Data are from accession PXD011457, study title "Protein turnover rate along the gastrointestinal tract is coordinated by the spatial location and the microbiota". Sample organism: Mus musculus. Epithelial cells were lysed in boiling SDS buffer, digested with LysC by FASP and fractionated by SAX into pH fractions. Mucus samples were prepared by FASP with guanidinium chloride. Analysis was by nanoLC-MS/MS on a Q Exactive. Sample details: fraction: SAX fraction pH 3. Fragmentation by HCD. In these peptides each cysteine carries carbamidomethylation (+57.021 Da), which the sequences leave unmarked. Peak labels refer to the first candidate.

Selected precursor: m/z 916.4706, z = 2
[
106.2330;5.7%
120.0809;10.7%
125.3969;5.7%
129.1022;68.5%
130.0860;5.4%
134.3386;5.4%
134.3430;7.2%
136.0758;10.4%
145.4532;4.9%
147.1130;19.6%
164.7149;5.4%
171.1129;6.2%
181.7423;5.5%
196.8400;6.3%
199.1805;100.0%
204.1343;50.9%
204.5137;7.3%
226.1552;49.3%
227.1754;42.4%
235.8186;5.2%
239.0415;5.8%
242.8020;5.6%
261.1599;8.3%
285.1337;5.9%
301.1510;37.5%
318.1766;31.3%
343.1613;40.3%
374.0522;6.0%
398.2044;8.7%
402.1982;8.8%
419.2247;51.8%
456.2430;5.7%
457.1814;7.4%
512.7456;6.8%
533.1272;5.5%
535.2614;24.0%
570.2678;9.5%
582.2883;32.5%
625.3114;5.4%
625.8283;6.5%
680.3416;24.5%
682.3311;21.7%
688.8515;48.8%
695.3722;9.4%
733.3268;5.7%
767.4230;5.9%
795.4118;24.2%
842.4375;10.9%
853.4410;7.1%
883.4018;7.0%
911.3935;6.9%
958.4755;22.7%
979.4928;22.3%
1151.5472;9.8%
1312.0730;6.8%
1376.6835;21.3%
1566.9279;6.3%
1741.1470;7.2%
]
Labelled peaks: 147.1130 y1 +K; 204.1343 y2 +G; 318.1766 y3 +N; 419.2247 y4 +T; 582.2883 y5 +Y; 695.3722 y6 +L; 842.4375 y7 +F; 979.4928 y8 +H; 1151.5472 y10 +GD; 1376.6835 y12 +PK; 688.8515 y12(2+); 227.1754 b2 +IL; 456.2430 b5 +GGD; 853.4410 b9; 625.8283 b12(2+) +HFL; 129.1022 y1-H2O; 130.0860 y1-NH3; 301.1510 y3-NH3; 402.1982 y4-NH3; 680.3416 y12-NH3(2+); 199.1805 a2; 171.1129 int. LG; 226.1552 int. PK; 261.1599 int. FL; 285.1337 int. HF; 343.1613 int. LGGD; 398.2044 int. GDPK; 457.1814 int. GDHF; 535.2614 int. PKGDH; 682.3311 int. PKGDHF; 120.0809 immonium F; 136.0758 immonium Y
Assignment: ILGGDPKGDHFLYTNGK
ID confidence: 99%
Could also be: none
Mods: none | Elemental formula: C83H126N22O25 | Calculated mass: 1830.9264 Da | Mass error: +0.1 ppm | Backbone bonds with an ion: 11 of 16 | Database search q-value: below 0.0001 | Source protein: WD repeat-containing protein 1 (Wdr1, O88342) | Residues: 22-38 | Protein's organism: Mus musculus | Precursor neutral mass: 1830.927 Da